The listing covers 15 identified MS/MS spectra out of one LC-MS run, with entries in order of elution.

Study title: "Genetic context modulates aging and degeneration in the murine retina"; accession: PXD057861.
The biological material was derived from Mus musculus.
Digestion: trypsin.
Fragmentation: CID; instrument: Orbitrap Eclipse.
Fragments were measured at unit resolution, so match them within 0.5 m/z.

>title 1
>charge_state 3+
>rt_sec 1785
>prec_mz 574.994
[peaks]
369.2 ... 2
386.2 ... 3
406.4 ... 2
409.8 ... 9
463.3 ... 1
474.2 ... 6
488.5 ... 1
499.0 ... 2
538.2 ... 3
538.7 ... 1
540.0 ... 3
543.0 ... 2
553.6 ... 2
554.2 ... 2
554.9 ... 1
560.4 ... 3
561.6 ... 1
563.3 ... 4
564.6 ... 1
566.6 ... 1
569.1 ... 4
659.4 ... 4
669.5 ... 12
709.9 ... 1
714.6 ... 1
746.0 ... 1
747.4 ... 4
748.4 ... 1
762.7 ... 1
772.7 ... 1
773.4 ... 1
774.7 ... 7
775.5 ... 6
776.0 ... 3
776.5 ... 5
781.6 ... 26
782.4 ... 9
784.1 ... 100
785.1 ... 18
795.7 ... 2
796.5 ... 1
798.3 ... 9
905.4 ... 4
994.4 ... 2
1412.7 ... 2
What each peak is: 669.5 b_7(2+) | 409.8 y_4(2+) | 474.2 y_5(2+) | 905.4 b_6 | 659.4 y_9(2+) | 569.1 precursor-18(3+) | 560.4 b_3 | 386.2 y_3 | 369.2 y_3-17 | 406.4 b_1
Leading candidate: [TMTpro]-TGPSEEK[TMTpro]PNR
Conf.: 0.99
Intensity explained: 18%
Protein: RNA binding motif protein 6 (Rbm6, S4R1W5)
Residues: 447-456

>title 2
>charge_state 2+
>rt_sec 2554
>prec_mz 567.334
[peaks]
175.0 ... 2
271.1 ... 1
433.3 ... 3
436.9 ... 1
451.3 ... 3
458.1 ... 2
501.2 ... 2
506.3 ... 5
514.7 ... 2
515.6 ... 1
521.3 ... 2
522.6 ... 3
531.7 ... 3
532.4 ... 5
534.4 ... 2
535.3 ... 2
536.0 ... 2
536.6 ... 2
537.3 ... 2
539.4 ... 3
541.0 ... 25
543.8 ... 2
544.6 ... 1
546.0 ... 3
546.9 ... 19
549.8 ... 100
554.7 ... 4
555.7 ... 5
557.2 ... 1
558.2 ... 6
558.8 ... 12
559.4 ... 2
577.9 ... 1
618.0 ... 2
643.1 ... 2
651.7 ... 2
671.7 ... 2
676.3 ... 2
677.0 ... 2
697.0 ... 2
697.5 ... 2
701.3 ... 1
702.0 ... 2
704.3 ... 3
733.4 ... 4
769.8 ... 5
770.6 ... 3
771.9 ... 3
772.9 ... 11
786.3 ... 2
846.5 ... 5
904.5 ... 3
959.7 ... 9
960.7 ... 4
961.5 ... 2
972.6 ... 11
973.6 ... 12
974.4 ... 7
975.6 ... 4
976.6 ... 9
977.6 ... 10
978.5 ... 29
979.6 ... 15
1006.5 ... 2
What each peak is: 959.7 b_6 | 846.5 b_5 | 733.4 b_4 | 960.7 b_6 iso1 | 433.3 b_1 | 534.4 a_2 | 676.3 b_3
Leading candidate: [TMTpro]-QENGILR
Conf.: 0.90
Intensity explained: 7%

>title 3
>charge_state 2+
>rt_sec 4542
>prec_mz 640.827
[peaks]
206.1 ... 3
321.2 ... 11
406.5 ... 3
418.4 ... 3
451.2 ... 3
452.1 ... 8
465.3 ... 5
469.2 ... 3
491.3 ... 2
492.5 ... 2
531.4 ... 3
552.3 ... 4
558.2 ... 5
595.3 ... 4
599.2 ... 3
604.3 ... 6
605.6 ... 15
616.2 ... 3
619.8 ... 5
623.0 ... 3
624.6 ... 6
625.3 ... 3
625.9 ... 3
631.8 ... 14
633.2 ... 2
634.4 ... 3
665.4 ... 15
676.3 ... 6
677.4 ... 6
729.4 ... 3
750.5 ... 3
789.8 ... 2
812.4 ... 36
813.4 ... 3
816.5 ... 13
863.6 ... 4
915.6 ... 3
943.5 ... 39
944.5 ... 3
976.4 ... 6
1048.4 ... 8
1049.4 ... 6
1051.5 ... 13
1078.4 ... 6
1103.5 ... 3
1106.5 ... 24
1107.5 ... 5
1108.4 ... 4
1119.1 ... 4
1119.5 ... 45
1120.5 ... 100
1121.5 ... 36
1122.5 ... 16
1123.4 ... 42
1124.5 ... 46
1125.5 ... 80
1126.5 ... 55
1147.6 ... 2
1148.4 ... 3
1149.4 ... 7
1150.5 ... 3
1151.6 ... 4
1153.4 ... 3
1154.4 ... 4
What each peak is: 943.5 b_5 | 812.4 b_4 | 1106.5 b_6 | 665.4 b_3 | 631.8 precursor-18(2+) | 816.5 y_6 | 321.2 y_2-17 | 452.1 y_3-17 | 1107.5 b_6 iso1 | 465.3 b_1 | 552.3 b_2 | 616.2 y_4 | 729.4 y_5 | 469.2 y_3 | 944.5 b_5 iso1 | 813.4 b_4 iso1 | 451.2 y_3-18
Leading candidate: [TMTpro]-C[Carbamidomethyl]SLFMYR
Conf.: 0.99
Intensity explained: 24%
Protein: Rod cGMP-specific 3',5'-cyclic phosphodiesterase subunit beta (Pde6b, P23440)
Residues: 92-98

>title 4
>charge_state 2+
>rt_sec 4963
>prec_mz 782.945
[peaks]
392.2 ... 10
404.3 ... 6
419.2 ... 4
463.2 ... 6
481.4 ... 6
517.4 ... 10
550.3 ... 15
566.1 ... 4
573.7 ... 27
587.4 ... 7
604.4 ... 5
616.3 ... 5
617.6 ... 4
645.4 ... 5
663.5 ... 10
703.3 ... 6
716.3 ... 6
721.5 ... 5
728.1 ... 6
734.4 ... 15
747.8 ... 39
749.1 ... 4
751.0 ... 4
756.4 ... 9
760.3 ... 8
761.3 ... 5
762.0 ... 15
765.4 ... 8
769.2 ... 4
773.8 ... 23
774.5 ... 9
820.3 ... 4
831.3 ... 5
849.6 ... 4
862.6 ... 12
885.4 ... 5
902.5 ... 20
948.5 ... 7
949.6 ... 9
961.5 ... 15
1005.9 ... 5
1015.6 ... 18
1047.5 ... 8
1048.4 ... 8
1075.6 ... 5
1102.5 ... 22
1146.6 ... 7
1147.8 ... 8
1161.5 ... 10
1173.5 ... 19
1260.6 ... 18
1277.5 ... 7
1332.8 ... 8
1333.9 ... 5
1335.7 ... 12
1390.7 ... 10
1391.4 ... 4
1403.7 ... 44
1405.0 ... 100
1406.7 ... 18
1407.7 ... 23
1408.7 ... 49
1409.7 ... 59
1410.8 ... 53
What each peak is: 773.8 precursor-18(2+) | 1102.5 y_10 | 902.5 y_8 | 1173.5 y_11 | 1015.6 y_9 | 1260.6 b_10-17 | 961.5 b_7 | 550.3 b_3 | 734.4 b_5 | 862.6 b_6 | 663.5 b_4 | 392.2 b_1 | 1390.7 b_11 | 1146.6 b_9 | 716.3 b_5-18 | 463.2 b_2 | 703.3 y_6 | 831.3 y_7 | 604.4 y_5 | 1075.6 b_8 | 645.4 b_4-18 | 885.4 y_8-17 | 419.2 y_3
Leading candidate: [TMTpro]-SASLAQVNAMLR
Conf.: 0.99
Intensity explained: 29%
Protein: Rootletin (Crocc, Q8CJ40)
Residues: 231-242

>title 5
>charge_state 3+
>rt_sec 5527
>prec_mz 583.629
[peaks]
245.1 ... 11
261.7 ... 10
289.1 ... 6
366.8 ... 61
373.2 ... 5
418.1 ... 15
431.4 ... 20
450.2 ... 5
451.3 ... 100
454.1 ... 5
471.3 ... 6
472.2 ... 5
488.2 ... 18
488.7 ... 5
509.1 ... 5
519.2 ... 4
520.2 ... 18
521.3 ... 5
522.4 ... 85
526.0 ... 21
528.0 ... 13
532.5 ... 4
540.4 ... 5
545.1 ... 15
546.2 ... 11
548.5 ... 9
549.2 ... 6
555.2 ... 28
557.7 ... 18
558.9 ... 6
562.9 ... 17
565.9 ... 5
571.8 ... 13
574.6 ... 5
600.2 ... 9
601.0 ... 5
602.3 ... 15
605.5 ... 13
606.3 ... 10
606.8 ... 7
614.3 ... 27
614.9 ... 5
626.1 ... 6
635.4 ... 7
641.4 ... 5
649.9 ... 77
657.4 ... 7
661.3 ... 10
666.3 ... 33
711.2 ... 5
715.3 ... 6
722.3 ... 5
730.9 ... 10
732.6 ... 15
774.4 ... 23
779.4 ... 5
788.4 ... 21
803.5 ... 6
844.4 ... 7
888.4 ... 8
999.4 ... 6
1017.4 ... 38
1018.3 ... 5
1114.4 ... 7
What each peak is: 451.3 y_1 | 522.4 y_2 | 649.9 b_11(2+) | 366.8 y_4(2+) | 1017.4 b_8 | 666.3 y_9(2+) | 614.3 b_10(2+) | 774.4 b_6 | 788.4 y_11(2+) | 431.4 y_5(2+) | 488.2 y_6(2+) | 557.7 b_9(2+) | 732.6 y_4 | 418.1 b_3 | 602.3 y_8(2+) | 545.1 y_7(2+) | 605.5 b_10-18(2+) | 730.9 y_10(2+) | 661.3 b_5 | 261.7 y_2(2+) | 888.4 b_7 | 635.4 y_3 | 1114.4 b_9 | 657.4 y_9-18(2+) | 999.4 b_8-18 | 289.1 b_2 | 1018.3 b_8 iso1
Leading candidate: [Acetyl]-MDEQDLNEPLAK[TMTpro]
Conf.: 0.99
Intensity explained: 69%
Protein: Sarcolemmal membrane-associated protein (Slmap, Q3URD3)
Residues: 484-495

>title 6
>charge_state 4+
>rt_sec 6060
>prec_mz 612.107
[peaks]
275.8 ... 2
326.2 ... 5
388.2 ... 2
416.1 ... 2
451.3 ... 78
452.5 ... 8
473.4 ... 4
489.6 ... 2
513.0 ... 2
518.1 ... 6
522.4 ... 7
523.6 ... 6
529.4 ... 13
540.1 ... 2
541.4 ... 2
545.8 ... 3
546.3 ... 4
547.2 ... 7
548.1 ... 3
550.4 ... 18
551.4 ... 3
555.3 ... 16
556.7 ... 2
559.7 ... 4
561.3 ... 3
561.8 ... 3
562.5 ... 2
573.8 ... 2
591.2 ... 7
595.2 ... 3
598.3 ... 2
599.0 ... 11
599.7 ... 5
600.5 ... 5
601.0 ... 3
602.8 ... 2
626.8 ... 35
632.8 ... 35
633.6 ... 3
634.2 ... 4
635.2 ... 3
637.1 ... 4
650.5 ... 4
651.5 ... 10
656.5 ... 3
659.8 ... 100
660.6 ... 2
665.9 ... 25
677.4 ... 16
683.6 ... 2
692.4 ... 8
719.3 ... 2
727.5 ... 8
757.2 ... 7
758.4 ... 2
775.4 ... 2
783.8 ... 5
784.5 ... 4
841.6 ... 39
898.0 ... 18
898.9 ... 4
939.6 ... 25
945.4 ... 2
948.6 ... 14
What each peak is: 451.3 y_1 | 841.6 b_12(2+) | 626.8 y_8(2+) | 939.6 b_14-18(2+) | 898.0 b_13(2+) | 550.4 y_2 | 948.6 b_14(2+) | 651.5 y_3 | 452.5 y_1 iso1 | 551.4 y_2 iso1
Leading candidate: [TMTpro]-EVPNTVHLMQLDITVK[TMTpro]
Conf.: 0.99
Intensity explained: 39%
Protein: NADH dehydrogenase [ubiquinone] 1 alpha subcomplex subunit 6 (Ndufa6, Q9CQZ5)
Residues: 45-60

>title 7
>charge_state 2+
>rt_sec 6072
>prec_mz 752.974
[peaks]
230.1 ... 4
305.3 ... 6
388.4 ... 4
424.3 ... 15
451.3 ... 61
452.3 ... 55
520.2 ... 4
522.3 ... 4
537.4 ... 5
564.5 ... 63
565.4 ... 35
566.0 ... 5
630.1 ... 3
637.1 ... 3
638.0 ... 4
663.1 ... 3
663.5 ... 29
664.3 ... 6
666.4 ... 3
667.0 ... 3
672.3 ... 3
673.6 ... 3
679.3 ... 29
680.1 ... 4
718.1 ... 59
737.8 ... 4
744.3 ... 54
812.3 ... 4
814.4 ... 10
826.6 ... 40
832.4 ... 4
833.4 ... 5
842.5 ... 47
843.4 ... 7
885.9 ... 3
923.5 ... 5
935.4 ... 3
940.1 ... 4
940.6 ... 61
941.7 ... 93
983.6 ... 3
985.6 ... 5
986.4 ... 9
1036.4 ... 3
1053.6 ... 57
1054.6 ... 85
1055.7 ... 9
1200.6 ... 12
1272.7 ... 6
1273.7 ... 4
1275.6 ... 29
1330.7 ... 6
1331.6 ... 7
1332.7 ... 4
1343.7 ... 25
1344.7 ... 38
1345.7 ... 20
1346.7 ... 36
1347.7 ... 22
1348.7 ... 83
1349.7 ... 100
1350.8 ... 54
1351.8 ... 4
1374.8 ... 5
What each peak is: 941.7 b_5 | 1054.6 b_6 | 564.5 y_2 | 940.6 y_5 | 451.3 y_1 | 1053.6 y_6 | 744.3 precursor-18(2+) | 842.5 b_4 | 826.6 y_4 | 679.3 b_3 | 663.5 y_3 | 424.3 a_1 | 814.4 a_4 | 1055.7 b_6 iso1 | 843.4 b_4 iso1 | 537.4 a_2
Leading candidate: [TMTpro]-FINYVIK[TMTpro]
Conf.: 0.99
Intensity explained: 48%
Protein: N-acetylneuraminate lyase (Npl, Q9DCJ9)
Residues: 252-258

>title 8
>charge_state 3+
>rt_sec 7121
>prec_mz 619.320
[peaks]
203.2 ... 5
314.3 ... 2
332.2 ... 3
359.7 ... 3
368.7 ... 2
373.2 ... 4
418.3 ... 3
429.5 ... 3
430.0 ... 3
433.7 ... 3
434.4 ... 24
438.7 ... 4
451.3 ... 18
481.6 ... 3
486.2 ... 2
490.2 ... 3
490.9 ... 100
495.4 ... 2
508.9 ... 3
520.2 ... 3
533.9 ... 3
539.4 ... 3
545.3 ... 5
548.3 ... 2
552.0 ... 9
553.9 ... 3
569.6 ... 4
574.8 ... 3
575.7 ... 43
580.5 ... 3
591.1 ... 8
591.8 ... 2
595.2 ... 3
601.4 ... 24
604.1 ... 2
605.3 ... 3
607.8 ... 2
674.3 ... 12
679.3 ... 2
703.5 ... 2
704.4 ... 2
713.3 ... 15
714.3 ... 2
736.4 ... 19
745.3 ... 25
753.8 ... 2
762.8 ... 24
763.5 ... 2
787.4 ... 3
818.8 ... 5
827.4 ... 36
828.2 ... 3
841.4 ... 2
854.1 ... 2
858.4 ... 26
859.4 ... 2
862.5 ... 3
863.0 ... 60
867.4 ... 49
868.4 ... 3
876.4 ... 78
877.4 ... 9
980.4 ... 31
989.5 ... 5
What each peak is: 490.9 b_7(2+) | 876.4 y_8 | 863.0 b_14(2+) | 867.4 b_6 | 827.4 b_13(2+) | 980.4 b_7 | 858.4 y_8-18 | 762.8 b_12(2+) | 434.4 b_6(2+) | 736.4 b_5 | 713.3 b_11(2+) | 877.4 y_8 iso1 | 989.5 y_9 | 203.2 y_2 | 574.8 b_9(2+) | 868.4 b_6 iso1 | 332.2 y_3 | 679.3 b_4
Leading candidate: [TMTpro]-TGDTGMLPANYVEAI
Conf.: 0.90
Intensity explained: 67%
Protein: LIM and SH3 domain protein 1 (Lasp1, Q61792)
Residues: 249-263

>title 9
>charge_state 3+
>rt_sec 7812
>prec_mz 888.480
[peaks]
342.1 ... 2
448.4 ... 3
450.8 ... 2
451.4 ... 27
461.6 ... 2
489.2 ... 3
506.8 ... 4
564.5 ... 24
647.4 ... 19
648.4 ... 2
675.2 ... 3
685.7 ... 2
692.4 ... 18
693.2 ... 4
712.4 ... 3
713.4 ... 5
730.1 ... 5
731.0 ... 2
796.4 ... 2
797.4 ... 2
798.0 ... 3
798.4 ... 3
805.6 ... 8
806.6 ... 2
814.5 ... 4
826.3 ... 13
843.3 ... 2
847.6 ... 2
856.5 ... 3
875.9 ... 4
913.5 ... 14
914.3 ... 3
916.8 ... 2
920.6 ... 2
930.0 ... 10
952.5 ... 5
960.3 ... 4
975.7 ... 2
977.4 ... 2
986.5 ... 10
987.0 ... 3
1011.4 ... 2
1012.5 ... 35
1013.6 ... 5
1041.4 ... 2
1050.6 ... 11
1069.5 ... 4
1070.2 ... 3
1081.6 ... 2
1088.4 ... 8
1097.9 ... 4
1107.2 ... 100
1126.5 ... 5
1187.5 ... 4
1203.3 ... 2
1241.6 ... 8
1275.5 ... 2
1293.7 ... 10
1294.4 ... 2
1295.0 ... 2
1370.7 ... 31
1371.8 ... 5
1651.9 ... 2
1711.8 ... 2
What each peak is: 1107.2 b_18(2+) | 1012.5 b_7 | 1370.7 b_11 | 451.4 y_1 | 564.5 y_2 | 647.4 y_8(2+) | 692.4 y_3 | 913.5 b_6 | 826.3 y_12(2+) | 1050.6 b_17(2+) | 1293.7 y_8 | 930.0 b_15(2+) | 986.5 b_16(2+) | 1241.6 b_10 | 805.6 y_4 | 1013.6 b_7 iso1 | 1126.5 b_9 | 952.5 y_5 | 713.4 b_4 | 1371.8 b_11 iso1 | 1069.5 b_8 | 814.5 b_5 | 875.9 y_13(2+) | 856.5 b_14(2+) | 798.0 y_11(2+) | 806.6 y_4 iso1 | 1651.9 y_12 | 796.4 b_5-18 | 847.6 b_14-18(2+) | 1081.6 y_6 | 1711.8 b_14
Leading candidate: [TMTpro]-GFGFTVVGGDEPDEFLQIK[TMTpro]
Conf.: 0.99
Intensity explained: 81%
Protein: Membrane-associated guanylate kinase, WW and PDZ domain-containing protein 1 (Magi1, Q6RHR9)
Residues: 473-491

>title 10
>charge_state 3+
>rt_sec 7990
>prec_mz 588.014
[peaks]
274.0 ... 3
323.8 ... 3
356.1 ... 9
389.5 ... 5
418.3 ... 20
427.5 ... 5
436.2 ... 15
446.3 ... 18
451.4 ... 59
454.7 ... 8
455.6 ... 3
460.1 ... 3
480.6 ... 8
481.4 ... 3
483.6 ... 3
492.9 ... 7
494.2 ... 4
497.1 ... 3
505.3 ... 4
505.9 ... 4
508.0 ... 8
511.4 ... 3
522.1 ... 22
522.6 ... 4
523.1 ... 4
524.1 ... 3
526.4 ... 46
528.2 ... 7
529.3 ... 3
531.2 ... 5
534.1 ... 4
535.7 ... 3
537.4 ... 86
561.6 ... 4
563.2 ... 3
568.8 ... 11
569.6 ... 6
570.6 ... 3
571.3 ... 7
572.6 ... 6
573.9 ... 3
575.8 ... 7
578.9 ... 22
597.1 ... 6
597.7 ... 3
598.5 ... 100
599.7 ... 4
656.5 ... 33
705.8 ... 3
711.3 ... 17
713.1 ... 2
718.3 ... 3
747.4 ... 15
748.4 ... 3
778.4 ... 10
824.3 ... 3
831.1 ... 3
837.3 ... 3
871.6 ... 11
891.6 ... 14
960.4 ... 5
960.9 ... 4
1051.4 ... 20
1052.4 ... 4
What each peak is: 598.5 y_2 | 451.4 y_1 | 526.4 b_6(2+) | 656.5 b_8(2+) | 418.3 b_1 | 1051.4 b_6 | 446.3 b_5(2+) | 711.3 y_3 | 436.2 y_4(2+) | 891.6 b_5 | 871.6 y_4 | 778.4 b_4 | 492.9 y_5(2+) | 1052.4 b_6 iso1 | 599.7 y_2 iso1 | 505.3 b_2
Leading candidate: [TMTpro]-ISC[Carbamidomethyl]LLC[Carbamidomethyl]IFK[TMTpro]
Conf.: 0.99
Intensity explained: 53%
Protein: Inositol 1,4,5-trisphosphate-gated calcium channel ITPR1 (Itpr1, P11881)
Residues: 990-998

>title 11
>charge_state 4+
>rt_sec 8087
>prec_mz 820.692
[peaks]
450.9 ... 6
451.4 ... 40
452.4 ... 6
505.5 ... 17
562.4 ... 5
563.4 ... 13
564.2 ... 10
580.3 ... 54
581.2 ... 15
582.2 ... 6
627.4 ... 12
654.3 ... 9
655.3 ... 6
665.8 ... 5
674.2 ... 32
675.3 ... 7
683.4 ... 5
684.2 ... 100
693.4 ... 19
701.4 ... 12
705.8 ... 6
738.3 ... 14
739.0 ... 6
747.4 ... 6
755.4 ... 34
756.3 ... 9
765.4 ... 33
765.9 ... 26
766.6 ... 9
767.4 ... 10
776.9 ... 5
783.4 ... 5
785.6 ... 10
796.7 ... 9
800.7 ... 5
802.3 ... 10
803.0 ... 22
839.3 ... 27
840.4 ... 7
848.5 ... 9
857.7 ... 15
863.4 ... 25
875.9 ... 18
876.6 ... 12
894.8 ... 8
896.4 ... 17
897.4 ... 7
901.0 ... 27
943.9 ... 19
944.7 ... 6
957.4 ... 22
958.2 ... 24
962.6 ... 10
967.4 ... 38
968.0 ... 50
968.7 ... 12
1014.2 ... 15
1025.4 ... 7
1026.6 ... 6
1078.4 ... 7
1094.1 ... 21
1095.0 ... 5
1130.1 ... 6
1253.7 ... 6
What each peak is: 684.2 b_9(2+) | 580.3 y_2 | 451.4 y_1 | 967.4 b_13(2+) | 674.2 y_10(2+) | 839.3 b_11(2+) | 957.4 y_14(2+) | 1094.1 b_16(2+) | 693.4 y_3 | 875.9 y_13(2+) | 505.5 b_2 | 581.2 y_2 iso1 | 1014.2 y_15(2+) | 738.3 y_11(2+) | 563.4 y_2-17 or b_7(2+) | 701.4 b_4 | 802.3 y_12(2+) | 962.6 b_6 | 848.5 b_5 | 1078.4 y_16(2+) | 944.7 b_6-18 | 452.4 y_1 iso1 | 1253.7 b_8 | 683.4 b_4-18 | 562.4 y_2-18
Leading candidate: [TMTpro]-SIPVFNYQLYFQEPGVAEAELEK[TMTpro]
Conf.: 0.99
Intensity explained: 51%
Protein: Bifunctional epoxide hydrolase 2 (Ephx2, P34914)
Residues: 375-397

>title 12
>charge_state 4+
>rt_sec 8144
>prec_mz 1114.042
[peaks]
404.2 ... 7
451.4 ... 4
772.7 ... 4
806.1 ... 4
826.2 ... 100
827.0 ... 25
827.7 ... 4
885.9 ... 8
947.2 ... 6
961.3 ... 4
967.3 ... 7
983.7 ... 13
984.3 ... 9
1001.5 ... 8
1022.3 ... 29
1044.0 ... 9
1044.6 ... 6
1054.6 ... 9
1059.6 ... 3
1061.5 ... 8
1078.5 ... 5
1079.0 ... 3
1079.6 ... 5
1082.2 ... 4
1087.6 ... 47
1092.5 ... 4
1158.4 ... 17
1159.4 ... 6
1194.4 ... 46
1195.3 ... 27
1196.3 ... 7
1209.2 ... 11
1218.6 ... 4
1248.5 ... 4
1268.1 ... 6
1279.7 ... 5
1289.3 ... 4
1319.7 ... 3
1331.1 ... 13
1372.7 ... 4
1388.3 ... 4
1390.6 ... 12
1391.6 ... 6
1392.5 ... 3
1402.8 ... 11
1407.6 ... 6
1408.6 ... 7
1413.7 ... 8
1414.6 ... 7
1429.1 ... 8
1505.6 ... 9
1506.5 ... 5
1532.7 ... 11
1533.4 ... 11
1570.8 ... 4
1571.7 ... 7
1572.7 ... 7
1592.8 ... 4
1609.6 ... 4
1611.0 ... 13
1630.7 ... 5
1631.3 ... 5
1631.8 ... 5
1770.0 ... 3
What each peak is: 826.2 b_9(2+) | 1087.6 b_7-17 or b_23(3+) | 1194.4 y_11 | 1195.3 y_11 iso1 | 1158.4 b_15(2+) | 1390.6 y_13 | 1209.2 b_16(2+) | 1532.7 b_21(2+) | 1505.6 y_14 | 1044.0 b_13(2+) | 404.2 b_1 | 1391.6 y_13 iso1 | 1506.5 y_14 iso1 | 1279.7 b_17-18(2+) | 1630.7 b_23(2+) | 1218.6 b_8
Leading candidate: [TMTpro]-VPPPVFYNK[TMTpro]PPEIDITC[Carbamidomethyl]WDADPVPEEEEGFEGGD
Conf.: 0.90
Intensity explained: 49%
Protein: Drebrin (Dbn1, Q9QXS6)
Residues: 673-706

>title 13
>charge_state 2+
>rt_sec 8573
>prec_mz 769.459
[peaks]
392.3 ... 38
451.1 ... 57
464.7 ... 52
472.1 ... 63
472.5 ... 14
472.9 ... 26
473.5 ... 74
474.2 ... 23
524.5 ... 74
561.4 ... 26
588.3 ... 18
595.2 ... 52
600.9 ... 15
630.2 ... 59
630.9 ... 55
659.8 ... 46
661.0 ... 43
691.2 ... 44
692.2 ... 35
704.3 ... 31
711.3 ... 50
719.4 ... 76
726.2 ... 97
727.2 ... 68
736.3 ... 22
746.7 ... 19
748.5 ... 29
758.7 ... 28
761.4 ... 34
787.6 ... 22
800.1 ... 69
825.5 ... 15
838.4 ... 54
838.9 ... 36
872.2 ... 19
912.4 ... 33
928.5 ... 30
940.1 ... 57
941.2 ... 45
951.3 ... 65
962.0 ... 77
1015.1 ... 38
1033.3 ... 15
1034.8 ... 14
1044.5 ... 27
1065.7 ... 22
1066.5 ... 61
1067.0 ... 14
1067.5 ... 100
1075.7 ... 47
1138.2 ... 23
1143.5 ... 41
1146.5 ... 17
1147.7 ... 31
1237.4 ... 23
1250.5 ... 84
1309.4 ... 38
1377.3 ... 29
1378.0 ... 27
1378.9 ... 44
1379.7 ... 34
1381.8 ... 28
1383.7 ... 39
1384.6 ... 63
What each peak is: 1250.5 b_8 | 951.3 b_5 | 472.1 y_4 | 1066.5 b_6 | 838.4 b_4 | 691.2 b_3 | 1146.5 y_9 | 1033.3 y_8
Leading candidate: [TMTpro]-SIWFLDALIR
Conf.: 0.90
Intensity explained: 15%
Protein: DNA-directed RNA polymerase I subunit RPA49 (Polr1e, Q8K202)
Residues: 339-348

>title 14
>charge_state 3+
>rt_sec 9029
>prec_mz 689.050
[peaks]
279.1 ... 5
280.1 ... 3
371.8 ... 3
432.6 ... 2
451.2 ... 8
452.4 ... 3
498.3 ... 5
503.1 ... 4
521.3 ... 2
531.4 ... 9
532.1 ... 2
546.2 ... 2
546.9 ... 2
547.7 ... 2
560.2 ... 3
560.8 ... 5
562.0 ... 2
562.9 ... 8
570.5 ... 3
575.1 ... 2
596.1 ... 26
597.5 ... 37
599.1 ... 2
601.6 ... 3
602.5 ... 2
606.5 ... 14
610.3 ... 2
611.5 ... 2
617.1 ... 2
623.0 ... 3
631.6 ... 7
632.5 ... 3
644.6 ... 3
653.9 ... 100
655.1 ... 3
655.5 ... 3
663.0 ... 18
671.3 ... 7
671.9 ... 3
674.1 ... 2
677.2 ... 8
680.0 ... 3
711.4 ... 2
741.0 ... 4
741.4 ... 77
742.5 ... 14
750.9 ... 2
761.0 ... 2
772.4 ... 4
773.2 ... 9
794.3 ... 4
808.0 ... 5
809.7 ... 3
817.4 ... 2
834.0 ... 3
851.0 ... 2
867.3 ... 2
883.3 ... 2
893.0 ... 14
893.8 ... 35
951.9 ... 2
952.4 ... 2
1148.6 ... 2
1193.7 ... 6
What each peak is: 653.9 b_9-18(2+) | 741.4 y_7 | 597.5 b_8-18(2+) | 663.0 b_9(2+) | 742.5 y_7 iso1 | 606.5 b_8(2+) | 531.4 y_5 | 1193.7 b_8-18 | 601.6 y_11(2+)
Leading candidate: [TMTpro]-FVSILMESIPLPDRGS
Conf.: 0.90
Intensity explained: 53%
Protein: Purine nucleoside phosphorylase (Pnp, P23492)
Residues: 274-289

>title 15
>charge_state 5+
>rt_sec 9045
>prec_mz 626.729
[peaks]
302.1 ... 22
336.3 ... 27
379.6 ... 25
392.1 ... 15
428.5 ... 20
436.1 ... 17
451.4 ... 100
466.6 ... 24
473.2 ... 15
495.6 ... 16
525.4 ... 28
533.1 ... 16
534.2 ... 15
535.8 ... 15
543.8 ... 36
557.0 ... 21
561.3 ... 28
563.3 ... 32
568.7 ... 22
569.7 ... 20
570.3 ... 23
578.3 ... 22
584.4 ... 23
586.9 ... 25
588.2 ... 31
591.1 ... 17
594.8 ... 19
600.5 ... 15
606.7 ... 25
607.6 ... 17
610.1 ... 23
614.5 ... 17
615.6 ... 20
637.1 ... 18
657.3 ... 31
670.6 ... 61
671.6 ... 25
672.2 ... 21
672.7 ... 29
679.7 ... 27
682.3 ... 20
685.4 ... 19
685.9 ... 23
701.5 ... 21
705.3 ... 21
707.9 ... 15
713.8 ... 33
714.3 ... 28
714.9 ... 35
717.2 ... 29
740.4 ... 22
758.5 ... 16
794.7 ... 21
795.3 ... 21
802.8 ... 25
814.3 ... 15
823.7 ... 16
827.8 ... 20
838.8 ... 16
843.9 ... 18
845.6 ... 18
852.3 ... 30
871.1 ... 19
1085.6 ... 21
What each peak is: 451.4 y_1 | 588.2 b_3 | 657.3 y_9(2+) | 740.4 b_5-18 | 701.5 b_4 | 1085.6 b_8 | 428.5 y_5(2+) or b_6(2+) | 614.5 y_2 | 758.5 b_5
Leading candidate: [TMTpro]-GPELGPETSMEGDVLDTLEALGYK[TMTpro]
Conf.: 0.90
Intensity explained: 18%
Protein: Protein FAM98B (Fam98b, Q80VD1)
Residues: 3-26